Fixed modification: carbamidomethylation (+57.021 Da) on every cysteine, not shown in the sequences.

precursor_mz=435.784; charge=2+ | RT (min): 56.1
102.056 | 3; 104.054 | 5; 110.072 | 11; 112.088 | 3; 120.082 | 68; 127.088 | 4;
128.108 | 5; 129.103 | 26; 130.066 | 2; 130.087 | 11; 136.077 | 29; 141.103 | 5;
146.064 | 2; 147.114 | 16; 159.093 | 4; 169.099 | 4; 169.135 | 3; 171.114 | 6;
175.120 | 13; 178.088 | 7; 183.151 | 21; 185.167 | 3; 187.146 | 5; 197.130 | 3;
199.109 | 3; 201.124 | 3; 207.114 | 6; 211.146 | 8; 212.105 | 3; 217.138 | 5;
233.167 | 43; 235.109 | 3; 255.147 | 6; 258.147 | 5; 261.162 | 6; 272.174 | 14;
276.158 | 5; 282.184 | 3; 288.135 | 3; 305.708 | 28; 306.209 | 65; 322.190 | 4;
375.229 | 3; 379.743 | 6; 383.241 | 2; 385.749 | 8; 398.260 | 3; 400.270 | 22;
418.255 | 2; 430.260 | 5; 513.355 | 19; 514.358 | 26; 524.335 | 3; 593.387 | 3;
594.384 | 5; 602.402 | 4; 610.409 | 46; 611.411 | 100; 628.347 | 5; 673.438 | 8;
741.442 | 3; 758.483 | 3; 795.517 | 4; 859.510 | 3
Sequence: LFPLKPR
Assignment confidence: good
Close rivals: nothing close
Share of listed intensity explained: 36%
Bond coverage: 5 of 6
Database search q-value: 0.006
Precursor neutral mass: 869.553 Da
Stretches of unproven order: L1-F2
Fragment assignments: 120.082 is imm. F; 610.409 is y5; 233.167 is a2; 305.708 is y5++; 400.270 is y3; 513.355 is y4; 272.174 is y2; 175.120 is y1; 255.147 is y2-NH3; 261.162 is b2; 593.387 is y5-NH3; 112.088 is imm. R-NH3; 383.241 is y3-NH3

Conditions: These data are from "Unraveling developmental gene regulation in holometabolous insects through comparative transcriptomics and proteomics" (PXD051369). The sample comes from Bombyx mori. Conditions of this sample: material: whole animal; time: egg, freshly laid (white); stage: egg. Digestion: trypsin. MS/MS on Orbitrap Exploris 480, fragmentation by HCD.